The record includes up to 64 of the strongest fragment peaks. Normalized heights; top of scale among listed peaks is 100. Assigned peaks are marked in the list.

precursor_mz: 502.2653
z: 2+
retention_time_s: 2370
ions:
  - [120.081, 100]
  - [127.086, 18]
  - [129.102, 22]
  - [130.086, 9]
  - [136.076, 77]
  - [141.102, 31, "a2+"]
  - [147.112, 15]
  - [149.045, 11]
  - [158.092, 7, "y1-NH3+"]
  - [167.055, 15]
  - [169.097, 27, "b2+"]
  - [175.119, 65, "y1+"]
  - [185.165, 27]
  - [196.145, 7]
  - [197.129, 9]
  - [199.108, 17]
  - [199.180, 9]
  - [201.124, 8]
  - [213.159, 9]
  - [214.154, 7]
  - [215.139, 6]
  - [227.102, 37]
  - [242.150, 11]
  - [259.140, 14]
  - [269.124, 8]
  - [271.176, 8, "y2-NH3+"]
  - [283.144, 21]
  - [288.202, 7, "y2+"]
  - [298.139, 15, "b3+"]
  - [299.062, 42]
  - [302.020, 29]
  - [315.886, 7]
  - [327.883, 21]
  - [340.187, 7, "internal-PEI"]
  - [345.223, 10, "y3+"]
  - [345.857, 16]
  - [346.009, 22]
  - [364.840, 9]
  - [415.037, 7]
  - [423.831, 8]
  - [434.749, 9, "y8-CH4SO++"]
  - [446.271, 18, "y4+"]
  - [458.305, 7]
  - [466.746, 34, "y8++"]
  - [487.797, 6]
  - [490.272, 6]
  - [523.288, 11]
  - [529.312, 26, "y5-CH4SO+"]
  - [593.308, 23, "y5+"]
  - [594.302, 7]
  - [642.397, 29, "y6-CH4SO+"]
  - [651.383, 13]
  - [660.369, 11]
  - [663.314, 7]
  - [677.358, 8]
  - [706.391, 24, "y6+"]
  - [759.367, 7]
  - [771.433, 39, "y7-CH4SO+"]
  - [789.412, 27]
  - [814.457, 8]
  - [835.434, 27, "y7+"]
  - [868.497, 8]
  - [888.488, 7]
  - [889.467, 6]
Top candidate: APEIM[+15.9949]TGLR
Confidence: 99%
Modifications: oxidation on M5; Calculated mass: 1002.5168 Da; Error: -0.8 ppm; Explained intensity: 35%; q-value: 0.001; Source protein: TKL/MLK/TAK1 protein kinase (PTSG_07786, F2UGB7); Location: 427-435; Protein's organism: Salpingoeca rosetta; Observed mass: 1002.516 Da; Order not shown by the fragments: none

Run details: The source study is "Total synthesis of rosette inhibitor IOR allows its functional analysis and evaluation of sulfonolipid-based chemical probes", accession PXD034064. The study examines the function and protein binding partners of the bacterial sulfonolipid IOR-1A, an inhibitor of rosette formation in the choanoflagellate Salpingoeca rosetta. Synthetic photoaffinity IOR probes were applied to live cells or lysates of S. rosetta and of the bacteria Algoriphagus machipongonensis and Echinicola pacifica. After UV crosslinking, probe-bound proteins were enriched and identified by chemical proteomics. The enzyme used for digestion was trypsin.